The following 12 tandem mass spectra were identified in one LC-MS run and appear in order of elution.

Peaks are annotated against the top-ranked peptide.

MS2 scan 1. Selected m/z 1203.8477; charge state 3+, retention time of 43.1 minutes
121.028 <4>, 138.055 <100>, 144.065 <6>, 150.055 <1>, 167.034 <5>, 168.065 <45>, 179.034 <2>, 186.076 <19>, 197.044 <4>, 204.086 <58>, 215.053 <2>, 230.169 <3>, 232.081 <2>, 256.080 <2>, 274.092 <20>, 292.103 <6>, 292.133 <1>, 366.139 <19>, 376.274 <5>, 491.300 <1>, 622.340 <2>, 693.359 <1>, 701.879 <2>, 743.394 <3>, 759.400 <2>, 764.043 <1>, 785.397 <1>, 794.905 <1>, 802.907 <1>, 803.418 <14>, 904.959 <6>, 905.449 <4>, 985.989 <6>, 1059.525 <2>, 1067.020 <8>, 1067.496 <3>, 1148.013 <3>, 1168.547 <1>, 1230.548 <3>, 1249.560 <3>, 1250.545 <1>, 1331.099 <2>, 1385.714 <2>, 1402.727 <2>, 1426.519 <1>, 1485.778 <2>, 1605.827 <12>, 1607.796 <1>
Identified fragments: 376.274 is y1, 491.300 is y2, 622.340 is y3, 759.400 is y4, 138.055 is HexNAc fragment oxonium, 144.065 is HexNAc fragment oxonium, 168.065 is HexNAc-2H2O oxonium, 186.076 is HexNAc-H2O oxonium, 204.086 is HexNAc oxonium, 274.092 is NeuAc-H2O oxonium, 292.103 is NeuAc oxonium, 366.139 is HexHexNAc oxonium, 701.879 is Y0^2, 803.418 is Y1^2, 904.959 is Y2^2, 985.989 is Y3^2, 1605.827 is Y1, 230.169 is tag ion
Proposed peptide: (tmt)-N(HexNAc4Hex5NeuAc2)ATQHMDK(tmt) selected as M+2
Probability: 0.90

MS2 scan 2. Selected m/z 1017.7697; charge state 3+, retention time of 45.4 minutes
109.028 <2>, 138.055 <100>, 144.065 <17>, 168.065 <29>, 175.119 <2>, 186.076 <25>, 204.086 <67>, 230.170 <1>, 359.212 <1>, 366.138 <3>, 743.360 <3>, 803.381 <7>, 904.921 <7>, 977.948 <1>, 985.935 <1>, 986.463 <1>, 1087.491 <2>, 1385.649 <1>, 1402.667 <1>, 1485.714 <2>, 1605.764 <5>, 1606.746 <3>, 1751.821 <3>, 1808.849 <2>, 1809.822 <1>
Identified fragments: 175.119 is y1, 359.212 is b1, 138.055 is HexNAc fragment oxonium, 144.065 is HexNAc fragment oxonium, 168.065 is HexNAc-2H2O oxonium, 186.076 is HexNAc-H2O oxonium, 204.086 is HexNAc oxonium, 366.138 is HexHexNAc oxonium, 803.381 is Y1^2, 904.921 is Y2^2, 977.948 is Y2+Fuc^2, 985.935 is Y3^2, 1402.667 is Y0, 1605.764 is Y1, 1751.821 is Y1+Fuc, 1808.849 is Y2, 230.170 is tag ion
Proposed peptide: (tmt)-EEQFN(HexNAc5Hex3Fuc1)STYR selected as M+1
Probability: 0.90

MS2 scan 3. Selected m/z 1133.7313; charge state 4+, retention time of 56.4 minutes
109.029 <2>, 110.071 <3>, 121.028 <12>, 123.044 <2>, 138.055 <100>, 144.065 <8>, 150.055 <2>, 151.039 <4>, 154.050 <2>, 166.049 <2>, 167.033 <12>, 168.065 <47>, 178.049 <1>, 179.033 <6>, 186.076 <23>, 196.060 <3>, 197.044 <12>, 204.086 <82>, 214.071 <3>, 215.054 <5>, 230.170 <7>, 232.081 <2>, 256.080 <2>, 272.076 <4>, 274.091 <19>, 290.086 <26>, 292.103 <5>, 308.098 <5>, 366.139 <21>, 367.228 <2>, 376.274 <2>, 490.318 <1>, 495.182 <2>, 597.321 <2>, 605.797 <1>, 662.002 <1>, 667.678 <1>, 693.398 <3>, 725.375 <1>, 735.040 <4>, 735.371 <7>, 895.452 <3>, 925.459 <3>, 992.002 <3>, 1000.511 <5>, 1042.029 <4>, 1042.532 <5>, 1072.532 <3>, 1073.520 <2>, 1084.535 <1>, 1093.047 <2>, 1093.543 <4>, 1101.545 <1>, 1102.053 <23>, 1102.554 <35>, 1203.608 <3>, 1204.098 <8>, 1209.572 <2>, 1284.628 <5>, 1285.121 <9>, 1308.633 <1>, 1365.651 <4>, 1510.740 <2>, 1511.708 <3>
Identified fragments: 376.274 is y1, 490.318 is y2, 367.228 is b1, 597.321 is b3, 725.375 is b4, 925.459 is b6, 1072.532 is b7, 1209.572 is b8, 1308.633 is b9, 1510.740 is b11, 138.055 is HexNAc fragment oxonium, 144.065 is HexNAc fragment oxonium, 168.065 is HexNAc-2H2O oxonium, 186.076 is HexNAc-H2O oxonium, 204.086 is HexNAc oxonium, 274.091 is NeuAc-H2O oxonium, 292.103 is NeuAc oxonium, 366.139 is HexHexNAc oxonium, 735.040 is Y1^3, 1000.511 is Y0^2, 1102.053 is Y1^2, 1203.608 is Y2^2, 1284.628 is Y3^2, 1365.651 is Y4^2, 110.071 is Imm-H, 230.170 is tag ion, 735.371 is Y1^3 isotope, 1102.554 is Y1^2 isotope, 1285.121 is Y3^2 isotope
Proposed peptide: (tmt)-HTEQAEFHVSDNK(tmt) with an N-glycan of about 2530 Da, composition not settled, taking the precursor as the M+2 isotope peak
Probability: 0.90

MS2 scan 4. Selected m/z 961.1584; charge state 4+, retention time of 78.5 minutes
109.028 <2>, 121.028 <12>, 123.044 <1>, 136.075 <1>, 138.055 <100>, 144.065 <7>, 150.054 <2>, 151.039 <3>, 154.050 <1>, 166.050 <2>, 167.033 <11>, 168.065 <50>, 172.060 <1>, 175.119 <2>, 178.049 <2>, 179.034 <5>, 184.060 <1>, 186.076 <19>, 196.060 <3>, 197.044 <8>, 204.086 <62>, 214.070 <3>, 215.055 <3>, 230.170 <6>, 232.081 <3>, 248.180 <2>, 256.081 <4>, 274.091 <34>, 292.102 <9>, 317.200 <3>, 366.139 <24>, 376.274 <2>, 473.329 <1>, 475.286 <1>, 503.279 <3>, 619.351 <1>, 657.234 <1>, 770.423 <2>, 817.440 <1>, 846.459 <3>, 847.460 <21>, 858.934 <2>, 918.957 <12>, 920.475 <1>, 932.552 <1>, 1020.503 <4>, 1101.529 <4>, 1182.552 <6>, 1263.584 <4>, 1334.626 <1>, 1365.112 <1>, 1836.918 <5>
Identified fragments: 175.119 is y1, 317.200 is b1, 503.279 is b2, 1101.529 is b8, 475.286 is a2, 138.055 is HexNAc fragment oxonium, 144.065 is HexNAc fragment oxonium, 168.065 is HexNAc-2H2O oxonium, 186.076 is HexNAc-H2O oxonium, 204.086 is HexNAc oxonium, 274.091 is NeuAc-H2O oxonium, 292.102 is NeuAc oxonium, 366.139 is HexHexNAc oxonium, 657.234 is HexHexNAcNeuAc oxonium, 918.957 is Y1^2, 1020.503 is Y2^2, 1182.552 is Y4^2, 1263.584 is Y5^2, 1836.918 is Y1, 230.170 is tag ion
Proposed peptide: (tmt)-SWPAVGNC(cam)SSAIR, glycosylated (about 2206 Da of glycan, composition uncertain), taking the precursor as the M+2 isotope peak
Probability: 0.90

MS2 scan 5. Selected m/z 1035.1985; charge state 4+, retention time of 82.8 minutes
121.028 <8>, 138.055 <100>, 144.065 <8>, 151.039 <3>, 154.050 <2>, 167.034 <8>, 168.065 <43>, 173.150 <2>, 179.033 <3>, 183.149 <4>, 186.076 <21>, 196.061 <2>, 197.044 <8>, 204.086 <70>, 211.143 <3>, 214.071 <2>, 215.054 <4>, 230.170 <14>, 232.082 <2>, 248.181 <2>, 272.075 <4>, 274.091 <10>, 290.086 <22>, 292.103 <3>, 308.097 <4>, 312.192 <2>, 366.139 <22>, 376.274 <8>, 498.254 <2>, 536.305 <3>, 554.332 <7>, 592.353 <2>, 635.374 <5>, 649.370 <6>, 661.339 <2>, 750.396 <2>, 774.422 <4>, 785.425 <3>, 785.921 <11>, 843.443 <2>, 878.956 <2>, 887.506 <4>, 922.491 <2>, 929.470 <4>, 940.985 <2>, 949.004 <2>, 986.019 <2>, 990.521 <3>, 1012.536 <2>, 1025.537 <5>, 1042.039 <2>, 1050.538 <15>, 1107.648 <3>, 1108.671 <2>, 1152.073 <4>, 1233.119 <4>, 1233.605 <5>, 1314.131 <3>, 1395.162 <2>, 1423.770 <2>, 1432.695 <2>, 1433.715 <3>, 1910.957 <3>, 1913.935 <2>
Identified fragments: 376.274 is y1, 592.353 is y3, 649.370 is y4, 922.491 is y6, 138.055 is HexNAc fragment oxonium, 144.065 is HexNAc fragment oxonium, 168.065 is HexNAc-2H2O oxonium, 186.076 is HexNAc-H2O oxonium, 204.086 is HexNAc oxonium, 366.139 is HexHexNAc oxonium, 949.004 is Y0^2, 1050.538 is Y1^2, 1152.073 is Y2^2, 1233.119 is Y3^2, 1314.131 is Y4^2, 1395.162 is Y5^2, 230.170 is tag ion
Proposed peptide: (tmt)-NSSLC(cam)ALC(cam)IGSEK(tmt) with an N-glycan of about 2239 Da, composition not settled, taking the precursor as the M+2 isotope peak
Probability: 0.90

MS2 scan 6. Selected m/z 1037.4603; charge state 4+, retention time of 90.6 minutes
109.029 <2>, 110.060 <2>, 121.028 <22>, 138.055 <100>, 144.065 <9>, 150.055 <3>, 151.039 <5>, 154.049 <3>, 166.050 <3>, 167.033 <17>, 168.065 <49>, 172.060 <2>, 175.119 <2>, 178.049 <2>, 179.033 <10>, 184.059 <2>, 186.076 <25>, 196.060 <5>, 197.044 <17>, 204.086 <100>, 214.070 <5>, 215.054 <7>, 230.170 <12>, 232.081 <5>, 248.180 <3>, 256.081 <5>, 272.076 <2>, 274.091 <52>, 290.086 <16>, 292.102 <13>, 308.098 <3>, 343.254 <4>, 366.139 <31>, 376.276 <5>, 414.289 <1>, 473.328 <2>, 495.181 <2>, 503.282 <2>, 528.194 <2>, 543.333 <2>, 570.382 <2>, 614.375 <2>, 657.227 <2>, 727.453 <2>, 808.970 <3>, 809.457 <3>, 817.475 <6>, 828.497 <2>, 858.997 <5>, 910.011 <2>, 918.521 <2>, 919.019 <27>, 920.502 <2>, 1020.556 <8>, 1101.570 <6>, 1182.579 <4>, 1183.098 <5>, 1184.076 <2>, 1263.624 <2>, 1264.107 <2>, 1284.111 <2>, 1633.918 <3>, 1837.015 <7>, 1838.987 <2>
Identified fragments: 376.276 is y1, 343.254 is b1, 414.289 is b2, 543.333 is b3, 614.375 is b4, 727.453 is b5, 828.497 is b6, 138.055 is HexNAc fragment oxonium, 144.065 is HexNAc fragment oxonium, 168.065 is HexNAc-2H2O oxonium, 186.076 is HexNAc-H2O oxonium, 204.086 is HexNAc oxonium, 274.091 is NeuAc-H2O oxonium, 290.086 is NeuGc-H2O oxonium, 292.102 is NeuAc oxonium, 308.098 is NeuGc oxonium, 366.139 is HexHexNAc oxonium, 528.194 is Hex2HexNAc oxonium, 657.227 is HexHexNAcNeuAc oxonium, 817.475 is Y0^2, 919.019 is Y1^2, 1020.556 is Y2^2, 1101.570 is Y3^2, 1263.624 is Y5^2, 1837.015 is Y1, 230.170 is tag ion
Proposed peptide: (tmt)-LAEALTTSQN(HexNAc4Hex5NeuAc2NeuGc1)K(tmt) selected as M+1
Probability: 0.90

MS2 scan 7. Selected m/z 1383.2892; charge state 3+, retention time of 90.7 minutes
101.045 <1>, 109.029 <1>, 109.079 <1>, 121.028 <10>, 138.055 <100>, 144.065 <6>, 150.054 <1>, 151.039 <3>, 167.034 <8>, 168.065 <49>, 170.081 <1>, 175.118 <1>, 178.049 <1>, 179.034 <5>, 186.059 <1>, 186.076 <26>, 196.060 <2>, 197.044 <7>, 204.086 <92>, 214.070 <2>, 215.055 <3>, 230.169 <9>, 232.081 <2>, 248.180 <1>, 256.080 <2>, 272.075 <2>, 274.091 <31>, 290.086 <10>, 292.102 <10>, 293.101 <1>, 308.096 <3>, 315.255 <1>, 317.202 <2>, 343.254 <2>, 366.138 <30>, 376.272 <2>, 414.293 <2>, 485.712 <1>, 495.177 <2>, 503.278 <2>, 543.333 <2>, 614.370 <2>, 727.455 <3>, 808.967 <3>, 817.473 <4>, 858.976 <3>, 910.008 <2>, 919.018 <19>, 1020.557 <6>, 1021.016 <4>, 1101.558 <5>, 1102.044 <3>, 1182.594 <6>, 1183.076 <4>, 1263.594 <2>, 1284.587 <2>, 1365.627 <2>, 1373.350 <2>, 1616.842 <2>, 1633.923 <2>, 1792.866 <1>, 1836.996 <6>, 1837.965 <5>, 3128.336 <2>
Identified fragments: 376.272 is y1, 343.254 is b1, 414.293 is b2, 543.333 is b3, 614.370 is b4, 727.455 is b5, 315.255 is a1, 138.055 is HexNAc fragment oxonium, 144.065 is HexNAc fragment oxonium, 168.065 is HexNAc-2H2O oxonium, 186.076 is HexNAc-H2O oxonium, 204.086 is HexNAc oxonium, 274.091 is NeuAc-H2O oxonium, 292.102 is NeuAc oxonium, 366.138 is HexHexNAc oxonium, 817.473 is Y0^2, 919.018 is Y1^2, 1020.557 is Y2^2, 230.169 is tag ion
Proposed peptide: (tmt)-LAEALTTSQNK(tmt) carrying about 2514 Da of N-glycan of unsettled composition
Probability: 0.90

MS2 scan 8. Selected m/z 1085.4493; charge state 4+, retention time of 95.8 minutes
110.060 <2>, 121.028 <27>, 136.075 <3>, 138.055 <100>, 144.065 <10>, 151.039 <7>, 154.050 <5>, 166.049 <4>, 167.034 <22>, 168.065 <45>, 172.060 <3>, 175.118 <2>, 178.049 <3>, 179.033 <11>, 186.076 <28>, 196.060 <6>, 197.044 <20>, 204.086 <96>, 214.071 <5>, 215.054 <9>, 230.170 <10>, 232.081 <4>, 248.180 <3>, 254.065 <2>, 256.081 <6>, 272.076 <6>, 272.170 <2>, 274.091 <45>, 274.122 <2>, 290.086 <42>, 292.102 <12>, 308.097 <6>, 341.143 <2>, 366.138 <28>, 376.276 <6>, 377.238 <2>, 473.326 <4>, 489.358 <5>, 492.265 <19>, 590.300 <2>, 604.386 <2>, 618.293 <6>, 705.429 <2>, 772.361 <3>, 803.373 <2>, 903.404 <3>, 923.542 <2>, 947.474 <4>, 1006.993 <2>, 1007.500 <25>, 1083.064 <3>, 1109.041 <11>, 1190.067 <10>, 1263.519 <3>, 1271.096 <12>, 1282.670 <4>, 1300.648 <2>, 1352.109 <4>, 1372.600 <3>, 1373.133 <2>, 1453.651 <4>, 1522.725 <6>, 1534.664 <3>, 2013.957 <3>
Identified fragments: 175.118 is y1, 272.170 is y2, 377.238 is b1, 492.265 is b2, 947.474 is y8-H2O, 1522.725 is b12-NH3, 138.055 is HexNAc fragment oxonium, 144.065 is HexNAc fragment oxonium, 168.065 is HexNAc-2H2O oxonium, 186.076 is HexNAc-H2O oxonium, 204.086 is HexNAc oxonium, 274.091 is NeuAc-H2O oxonium, 290.086 is NeuGc-H2O oxonium, 292.102 is NeuAc oxonium, 308.097 is NeuGc oxonium, 366.138 is HexHexNAc oxonium, 1007.500 is Y1^2, 1109.041 is Y2^2, 1190.067 is Y3^2, 1271.096 is Y4^2, 1352.109 is Y5^2, 2013.957 is Y1, 136.075 is Imm-Y, 230.170 is tag ion
Proposed peptide: (tmt)-FDPVTGEVN(HexNAc4Hex5NeuAc1NeuGc2)STYPR
Probability: 0.90
Error: +0.1 ppm

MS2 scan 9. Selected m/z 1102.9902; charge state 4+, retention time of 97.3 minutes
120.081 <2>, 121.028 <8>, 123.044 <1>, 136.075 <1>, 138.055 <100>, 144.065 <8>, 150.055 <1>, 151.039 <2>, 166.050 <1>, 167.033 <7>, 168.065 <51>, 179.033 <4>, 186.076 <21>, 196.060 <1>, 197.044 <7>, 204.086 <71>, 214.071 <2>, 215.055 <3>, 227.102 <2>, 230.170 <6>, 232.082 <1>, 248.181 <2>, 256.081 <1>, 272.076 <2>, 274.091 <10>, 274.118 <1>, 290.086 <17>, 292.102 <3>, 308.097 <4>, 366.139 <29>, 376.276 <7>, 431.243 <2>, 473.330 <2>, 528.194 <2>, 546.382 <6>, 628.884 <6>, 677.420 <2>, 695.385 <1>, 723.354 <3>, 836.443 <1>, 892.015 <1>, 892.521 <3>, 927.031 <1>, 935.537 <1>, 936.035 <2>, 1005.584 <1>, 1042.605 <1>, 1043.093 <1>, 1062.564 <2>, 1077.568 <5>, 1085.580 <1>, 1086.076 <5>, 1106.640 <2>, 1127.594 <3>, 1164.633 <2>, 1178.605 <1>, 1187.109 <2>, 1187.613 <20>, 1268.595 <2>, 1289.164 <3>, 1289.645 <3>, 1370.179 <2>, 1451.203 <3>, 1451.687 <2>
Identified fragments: 376.276 is y1, 546.382 is y3, 677.420 is y4, 892.521 is y6, 1005.584 is y7, 1106.640 is y8, 431.243 is b2, 723.354 is b4, 836.443 is b5, 138.055 is HexNAc fragment oxonium, 144.065 is HexNAc fragment oxonium, 168.065 is HexNAc-2H2O oxonium, 186.076 is HexNAc-H2O oxonium, 204.086 is HexNAc oxonium, 274.091 is NeuAc-H2O oxonium, 292.102 is NeuAc oxonium, 366.139 is HexHexNAc oxonium, 528.194 is Hex2HexNAc oxonium, 1086.076 is Y0^2, 1187.613 is Y1^2, 1289.164 is Y2^2, 1370.179 is Y3^2, 1451.203 is Y4^2, 136.075 is Imm-Y, 230.170 is tag ion
Proposed peptide: (tmt)-SNYELNDTLSQMGIK(tmt) plus an N-glycan near 2238 Da; its composition is open
Probability: 0.90

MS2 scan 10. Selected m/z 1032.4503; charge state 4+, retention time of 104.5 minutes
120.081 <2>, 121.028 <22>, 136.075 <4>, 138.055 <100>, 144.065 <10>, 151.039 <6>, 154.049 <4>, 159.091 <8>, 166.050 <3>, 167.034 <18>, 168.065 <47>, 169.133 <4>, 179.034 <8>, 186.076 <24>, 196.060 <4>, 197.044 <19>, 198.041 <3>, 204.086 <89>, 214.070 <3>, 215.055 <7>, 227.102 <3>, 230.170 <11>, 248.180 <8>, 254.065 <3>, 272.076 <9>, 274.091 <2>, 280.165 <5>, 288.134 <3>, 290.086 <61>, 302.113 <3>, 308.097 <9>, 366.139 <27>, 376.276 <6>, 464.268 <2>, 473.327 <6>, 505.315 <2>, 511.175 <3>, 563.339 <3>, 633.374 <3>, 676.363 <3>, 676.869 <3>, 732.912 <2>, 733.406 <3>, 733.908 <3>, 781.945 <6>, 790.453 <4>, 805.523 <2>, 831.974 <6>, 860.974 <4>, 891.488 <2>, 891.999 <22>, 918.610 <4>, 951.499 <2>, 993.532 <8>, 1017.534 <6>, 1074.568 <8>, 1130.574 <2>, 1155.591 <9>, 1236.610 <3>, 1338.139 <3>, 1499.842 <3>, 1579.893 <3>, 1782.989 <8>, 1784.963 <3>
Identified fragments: 376.276 is y1, 505.315 is y2, 633.374 is y3, 138.055 is HexNAc fragment oxonium, 144.065 is HexNAc fragment oxonium, 168.065 is HexNAc-2H2O oxonium, 186.076 is HexNAc-H2O oxonium, 204.086 is HexNAc oxonium, 274.091 is NeuAc-H2O oxonium, 290.086 is NeuGc-H2O oxonium, 308.097 is NeuGc oxonium, 366.139 is HexHexNAc oxonium, 790.453 is Y0^2, 891.999 is Y1^2, 993.532 is Y2^2, 1074.568 is Y3^2, 1155.591 is Y4^2, 1236.610 is Y5^2, 1579.893 is Y0, 1782.989 is Y1, 120.081 is Imm-F, 230.170 is tag ion
Proposed peptide: (tmt)-FN(HexNAc4Hex7NeuAc1NeuGc1)LTEIQEK(tmt) selected as M+2
Probability: 0.90

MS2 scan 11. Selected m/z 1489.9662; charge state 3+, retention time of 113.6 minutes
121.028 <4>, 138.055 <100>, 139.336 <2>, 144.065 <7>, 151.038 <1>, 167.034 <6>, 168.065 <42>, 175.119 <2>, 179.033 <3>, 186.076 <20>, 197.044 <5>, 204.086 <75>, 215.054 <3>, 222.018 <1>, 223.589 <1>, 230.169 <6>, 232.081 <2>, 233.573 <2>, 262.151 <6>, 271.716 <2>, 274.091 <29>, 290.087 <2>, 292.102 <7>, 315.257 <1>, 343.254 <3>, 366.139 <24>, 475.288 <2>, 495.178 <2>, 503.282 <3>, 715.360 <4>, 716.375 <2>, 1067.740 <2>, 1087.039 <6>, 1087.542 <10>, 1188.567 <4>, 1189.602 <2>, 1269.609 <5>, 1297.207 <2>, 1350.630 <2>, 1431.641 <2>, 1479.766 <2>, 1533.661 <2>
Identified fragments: 175.119 is y1, 262.151 is y2, 343.254 is b1, 503.282 is b2, 715.360 is b4, 1479.766 is b11, 315.257 is a1, 475.288 is a2, 138.055 is HexNAc fragment oxonium, 144.065 is HexNAc fragment oxonium, 168.065 is HexNAc-2H2O oxonium, 186.076 is HexNAc-H2O oxonium, 204.086 is HexNAc oxonium, 274.091 is NeuAc-H2O oxonium, 292.102 is NeuAc oxonium, 366.139 is HexHexNAc oxonium, 1087.039 is Y1^2, 1188.567 is Y2^2, 1269.609 is Y3^2, 1350.630 is Y4^2, 1431.641 is Y5^2, 230.169 is tag ion, 1087.542 is Y1^2 isotope
Proposed peptide: (tmt)-LC(cam)PDC(cam)PLLAPLN(HexNAc4Hex5NeuAc3)DSR selected as M+2
Probability: 0.90

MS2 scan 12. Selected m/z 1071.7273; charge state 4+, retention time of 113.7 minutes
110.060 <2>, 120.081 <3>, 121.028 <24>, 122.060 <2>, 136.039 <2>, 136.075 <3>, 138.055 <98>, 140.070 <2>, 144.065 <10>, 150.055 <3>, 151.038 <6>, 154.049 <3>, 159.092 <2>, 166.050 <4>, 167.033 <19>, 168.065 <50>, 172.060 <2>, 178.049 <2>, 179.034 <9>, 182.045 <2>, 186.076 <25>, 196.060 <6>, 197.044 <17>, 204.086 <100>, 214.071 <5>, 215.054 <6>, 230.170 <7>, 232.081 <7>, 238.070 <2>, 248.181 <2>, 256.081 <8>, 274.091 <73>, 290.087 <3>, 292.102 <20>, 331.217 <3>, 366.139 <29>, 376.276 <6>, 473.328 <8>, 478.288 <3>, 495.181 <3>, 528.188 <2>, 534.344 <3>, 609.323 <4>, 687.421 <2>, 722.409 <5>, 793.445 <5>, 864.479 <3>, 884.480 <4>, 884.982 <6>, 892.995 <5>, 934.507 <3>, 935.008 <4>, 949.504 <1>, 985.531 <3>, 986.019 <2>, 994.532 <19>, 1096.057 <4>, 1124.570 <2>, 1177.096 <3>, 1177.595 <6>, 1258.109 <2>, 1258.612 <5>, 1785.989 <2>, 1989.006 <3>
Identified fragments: 376.276 is y1, 534.344 is y3, 331.217 is b1, 478.288 is b2, 609.323 is b3, 722.409 is b4, 793.445 is b5, 864.479 is b6, 138.055 is HexNAc fragment oxonium, 144.065 is HexNAc fragment oxonium, 168.065 is HexNAc-2H2O oxonium, 186.076 is HexNAc-H2O oxonium, 204.086 is HexNAc oxonium, 366.139 is HexHexNAc oxonium, 528.188 is Hex2HexNAc oxonium, 892.995 is Y0^2, 994.532 is Y1^2, 1096.057 is Y2^2, 1177.096 is Y3^2, 1258.109 is Y4^2, 120.081 is Imm-F, 159.092 is Imm-W, 230.170 is tag ion, 1177.595 is Y3^2 isotope, 1258.612 is Y4^2 isotope
Proposed peptide: (tmt)-TFMLAASWNGTK(tmt) carrying about 2499 Da of N-glycan of unsettled composition
Probability: 0.90

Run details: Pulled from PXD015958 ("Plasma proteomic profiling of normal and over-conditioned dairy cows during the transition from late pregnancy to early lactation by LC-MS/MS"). This sample is of Bos taurus origin. Recorded for this sample: strain: Holstein; material: blood plasma. Protein digestion was performed with trypsin. For these measurements the instrument was Q Exactive Plus.